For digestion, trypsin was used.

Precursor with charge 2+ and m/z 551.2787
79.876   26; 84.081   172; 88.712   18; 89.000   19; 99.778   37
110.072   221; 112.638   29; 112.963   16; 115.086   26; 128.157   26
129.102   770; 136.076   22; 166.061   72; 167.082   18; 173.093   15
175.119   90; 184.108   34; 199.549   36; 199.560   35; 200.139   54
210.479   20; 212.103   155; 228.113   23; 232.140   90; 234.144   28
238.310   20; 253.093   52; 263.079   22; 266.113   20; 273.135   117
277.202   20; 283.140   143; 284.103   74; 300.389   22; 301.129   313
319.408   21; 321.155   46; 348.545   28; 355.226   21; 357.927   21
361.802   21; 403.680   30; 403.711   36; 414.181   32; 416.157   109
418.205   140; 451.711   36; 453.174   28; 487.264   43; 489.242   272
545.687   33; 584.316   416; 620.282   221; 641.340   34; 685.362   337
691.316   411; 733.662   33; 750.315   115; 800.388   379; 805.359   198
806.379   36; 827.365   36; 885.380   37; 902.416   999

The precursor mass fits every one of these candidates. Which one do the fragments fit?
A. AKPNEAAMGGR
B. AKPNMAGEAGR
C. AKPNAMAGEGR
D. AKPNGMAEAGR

C.

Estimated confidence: high
Explained peaks: y9 (902.42); y7 (691.32); y5 (489.24); y6 (620.28); y8 (805.36); imm(K-NH3) (84.08); internal PNA (283.14); y4 (418.21); y2 (232.14); y1 (175.12); b2 (200.14); y9-NH3 (885.38); y9++ (451.71); internal PNAM (414.18)
Probably mixed in: YHDTPPSQR, charge 2, m/z 550.76; its peaks: b2 (301.13); b3 (416.16); y4 (487.26); y5 (584.32); y6 (685.36); y7 (800.39)